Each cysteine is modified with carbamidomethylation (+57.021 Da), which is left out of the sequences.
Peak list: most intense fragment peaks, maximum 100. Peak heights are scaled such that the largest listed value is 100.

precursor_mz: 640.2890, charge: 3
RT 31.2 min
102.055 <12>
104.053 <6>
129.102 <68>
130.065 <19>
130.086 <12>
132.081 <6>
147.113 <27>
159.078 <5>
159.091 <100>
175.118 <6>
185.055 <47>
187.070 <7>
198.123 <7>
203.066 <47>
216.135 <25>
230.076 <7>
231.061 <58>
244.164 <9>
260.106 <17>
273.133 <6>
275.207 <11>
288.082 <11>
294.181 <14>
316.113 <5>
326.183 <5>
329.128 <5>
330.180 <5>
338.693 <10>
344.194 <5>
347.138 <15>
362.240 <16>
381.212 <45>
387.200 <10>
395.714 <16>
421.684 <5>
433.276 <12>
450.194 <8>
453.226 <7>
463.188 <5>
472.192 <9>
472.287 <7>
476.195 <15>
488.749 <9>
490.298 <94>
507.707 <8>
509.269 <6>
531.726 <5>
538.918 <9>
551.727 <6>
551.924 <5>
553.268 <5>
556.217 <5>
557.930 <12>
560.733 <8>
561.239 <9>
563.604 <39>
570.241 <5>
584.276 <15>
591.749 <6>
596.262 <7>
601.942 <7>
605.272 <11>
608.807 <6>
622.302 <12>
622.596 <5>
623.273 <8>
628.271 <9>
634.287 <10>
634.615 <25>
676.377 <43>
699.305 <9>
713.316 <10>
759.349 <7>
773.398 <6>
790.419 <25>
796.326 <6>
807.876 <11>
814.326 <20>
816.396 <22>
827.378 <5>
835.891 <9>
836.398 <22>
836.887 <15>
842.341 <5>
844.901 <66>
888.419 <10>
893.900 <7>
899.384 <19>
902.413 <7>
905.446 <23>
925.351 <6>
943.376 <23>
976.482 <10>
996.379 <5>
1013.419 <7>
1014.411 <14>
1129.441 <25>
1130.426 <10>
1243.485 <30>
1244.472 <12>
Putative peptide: DDGPSRADEADNWGASKK - 0.99
Modifications: none
Error: -0.1 ppm
Cleavages seen: 15 of 17
From protein: Uncharacterized protein (AXG93_517s1380, A0A176VJN6)
Protein positions: 160-177
Organism: Marchantia polymorpha
Identified fragments: {"147.113": "y1", "275.207": "y2", "362.240": "y3", "433.276": "y4", "490.298": "y5", "676.377": "y6", "338.693": "y6^2", "790.419": "y7", "395.714": "y7^2", "905.446": "y8", "453.226": "y8^2", "976.482": "y9", "488.749": "y9^2", "553.268": "y10^2", "816.396": "y15^2", "844.901": "y16^2", "563.604": "y16^3", "902.413": "y17^2", "601.942": "y17^3", "231.061": "b2", "288.082": "b3", "628.271": "b6", "699.305": "b7", "814.326": "b8", "943.376": "b9", "472.192": "b9^2", "1014.411": "b10", "507.707": "b10^2", "1129.441": "b11", "1243.485": "b12", "129.102": "y1-H2O", "130.086": "y1-NH3", "472.287": "y5-H2O", "330.180": "y6-NH3^2", "773.398": "y7-NH3", "387.200": "y7-NH3^2", "888.419": "y8-NH3", "759.349": "y14-NH3^2", "807.876": "y15-NH3^2", "835.891": "y16-H2O^2", "836.398": "y16-NH3^2", "893.900": "y17-NH3^2", "796.326": "b8-H2O", "463.188": "b9-H2O^2", "556.217": "b11-H2O^2", "203.066": "a2", "634.287": "parent-H2O^3", "634.615": "parent-NH3^3", "159.078": "int. AS", "187.070": "int. AD", "198.123": "int. SK-H2O", "216.135": "int. SK", "230.076": "int. DN", "316.113": "int. ADE", "344.194": "int. GASK", "102.055": "immonium E", "159.091": "immonium W"}

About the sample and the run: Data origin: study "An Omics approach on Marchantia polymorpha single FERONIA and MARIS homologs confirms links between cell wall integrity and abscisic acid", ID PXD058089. Origin (species): Marchantia polymorpha. Sample conditions: run type: fraction series; material: thallus with rhizoids; pooled conditions: Tak-1, Tak-2, Mpfer-1, Mpmri-1; extract: strong cation exchange fractionation; fraction: SCX fraction 7. The proteins underwent trypsin digestion. Instrument and fragmentation method: Q Exactive Plus, HCD.